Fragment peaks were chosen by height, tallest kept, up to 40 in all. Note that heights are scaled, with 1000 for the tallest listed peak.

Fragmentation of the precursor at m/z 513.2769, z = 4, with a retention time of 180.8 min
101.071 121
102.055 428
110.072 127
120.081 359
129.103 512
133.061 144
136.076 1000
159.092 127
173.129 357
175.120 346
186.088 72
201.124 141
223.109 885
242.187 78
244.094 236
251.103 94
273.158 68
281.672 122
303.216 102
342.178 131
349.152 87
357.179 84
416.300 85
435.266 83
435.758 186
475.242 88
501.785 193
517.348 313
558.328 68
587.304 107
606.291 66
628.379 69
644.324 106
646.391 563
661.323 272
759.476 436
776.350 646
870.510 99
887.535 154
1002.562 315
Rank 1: IKNAYEESLDQLETLKR - 0.99
Calculated monoisotopic mass: 2049.0742 Da; Mass error: +2.1 ppm; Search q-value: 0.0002; Observed mass: 2049.078 Da; Stretches of unproven order: I1-K2, N3-S8
Fragment matches:
* 175.120 = y1+
* 303.216 = y2+
* 416.300 = y3+
* 517.348 = y4+
* 646.391 = y5+
* 759.476 = y6+
* 887.535 = y7+
* 1002.562 = y8+
* 501.785 = y8++
* 558.328 = y9++
* 242.187 = b2+
* 628.379 = y5-H2O+
* 870.510 = y7-NH3+
* 435.266 = y7-H2O++
* 435.758 = y7-NH3++
* 173.129 = internal-SL-CO
* 186.088 = internal-NA
* 201.124 = internal-SL
* 244.094 = internal-DQ
* 349.152 = internal-NAY
* 357.179 = internal-LDQ
* 101.071 = imm. Q
* 102.055 = imm. E
* 136.076 = imm. Y

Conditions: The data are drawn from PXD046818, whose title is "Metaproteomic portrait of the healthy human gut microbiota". The sample: organism: human gut metagenome; material: feces; clinical group: healthy. Cleaved with trypsin. Instrument and fragmentation method: orbitrap, HCD.